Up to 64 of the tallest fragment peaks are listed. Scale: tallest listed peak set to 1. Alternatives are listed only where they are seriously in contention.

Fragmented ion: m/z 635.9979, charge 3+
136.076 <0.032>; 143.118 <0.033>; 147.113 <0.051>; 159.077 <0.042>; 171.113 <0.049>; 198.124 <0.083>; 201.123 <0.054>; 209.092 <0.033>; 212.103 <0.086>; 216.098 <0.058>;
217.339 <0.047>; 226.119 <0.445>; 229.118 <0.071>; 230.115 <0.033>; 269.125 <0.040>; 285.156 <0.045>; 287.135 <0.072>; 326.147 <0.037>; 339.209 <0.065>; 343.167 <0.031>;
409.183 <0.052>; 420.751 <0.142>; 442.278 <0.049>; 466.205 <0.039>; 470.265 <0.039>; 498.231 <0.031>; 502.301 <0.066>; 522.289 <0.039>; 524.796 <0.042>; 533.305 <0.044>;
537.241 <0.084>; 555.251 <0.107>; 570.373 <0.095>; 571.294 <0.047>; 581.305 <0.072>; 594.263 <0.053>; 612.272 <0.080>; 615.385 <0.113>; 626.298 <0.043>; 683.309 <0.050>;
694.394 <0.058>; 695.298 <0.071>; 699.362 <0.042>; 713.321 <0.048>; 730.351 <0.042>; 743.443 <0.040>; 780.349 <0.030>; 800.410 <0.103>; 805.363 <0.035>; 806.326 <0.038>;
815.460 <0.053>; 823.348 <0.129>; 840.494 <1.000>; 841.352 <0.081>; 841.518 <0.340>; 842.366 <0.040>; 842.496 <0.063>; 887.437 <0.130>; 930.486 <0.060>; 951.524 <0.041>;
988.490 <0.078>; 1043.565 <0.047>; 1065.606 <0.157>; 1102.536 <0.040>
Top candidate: ASAGPGGGGTQPQPQLNQLK
Confidence: 99%
Modified residues: none; Elemental formula: C80H132N26O28; Explained intensity: 56%; Bonds covered: 13 of 19; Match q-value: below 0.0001; Source protein: Probable ATP-dependent RNA helicase DDX6 (Ddx6, P54823); Residues: 27-46; Taxon: Mus musculus; Measured neutral mass: 1904.972 Da; Stretches of unproven order: A1-S2, P5-G7, P12-Q13, N17-L19
Labelled peaks:
- 147.113: y1
- 159.077: b2
- 198.124: internal-QP-28
- 212.103: b3-18
- 216.098: internal-SAG
- 226.119: internal-QP
- 230.115: b3
- 269.125: b4-18
- 287.135: b4
- 326.147: internal-PGGGG
- 420.751: y7^2
- 498.231: b7
- 502.301: y4
- 524.796: y9-17^2
- 533.305: y9^2
- 537.241: b8-18
- 555.251: b8
- 581.305: internal-PQLNQ
- 594.263: b9-18
- 612.272: b9
- 615.385: y5
- 713.321: b10
- 743.443: y6
- 840.494: y7
- 951.524: y8-17
- 1065.606: y9

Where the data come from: This one is from Mus musculus. Conditions of this sample: strain: NRAS-mutated mouse melanoma cells; material: cultured melanoma cells; medium: HAM F-12 with 10% fetal bovine serum; extract: anti-ARAF immunoprecipitation, on-bead tryptic digest. Digestion of the proteins employed trypsin. The fragmentation method was HCD, and the measurements were made on Q Exactive HF-X.